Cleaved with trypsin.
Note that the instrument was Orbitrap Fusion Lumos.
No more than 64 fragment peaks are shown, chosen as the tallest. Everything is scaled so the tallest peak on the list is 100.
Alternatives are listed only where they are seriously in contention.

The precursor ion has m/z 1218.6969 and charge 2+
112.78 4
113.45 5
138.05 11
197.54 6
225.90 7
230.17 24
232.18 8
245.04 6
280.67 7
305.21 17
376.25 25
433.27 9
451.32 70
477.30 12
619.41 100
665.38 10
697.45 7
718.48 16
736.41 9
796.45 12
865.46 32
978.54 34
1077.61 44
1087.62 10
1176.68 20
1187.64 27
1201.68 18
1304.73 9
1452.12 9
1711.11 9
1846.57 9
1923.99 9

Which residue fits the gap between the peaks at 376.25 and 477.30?
Observed 101.05, residue mass 101.05, matched to threonine (T).

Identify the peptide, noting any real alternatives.
[TMTpro]-ATSTAELVVQGEEVVPAK[TMTpro]
Posterior probability: 99%

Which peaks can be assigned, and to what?
451.32 [y1], 619.41 [y3], 718.48 [y4], 376.25 [b1], 477.30 [b2], 665.38 [b4], 736.41 [b5], 865.46 [b6], 978.54 [b7], 1077.61 [b8], 1176.68 [b9], 1304.73 [b10], 305.21 [tag ion]

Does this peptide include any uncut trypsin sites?
None present.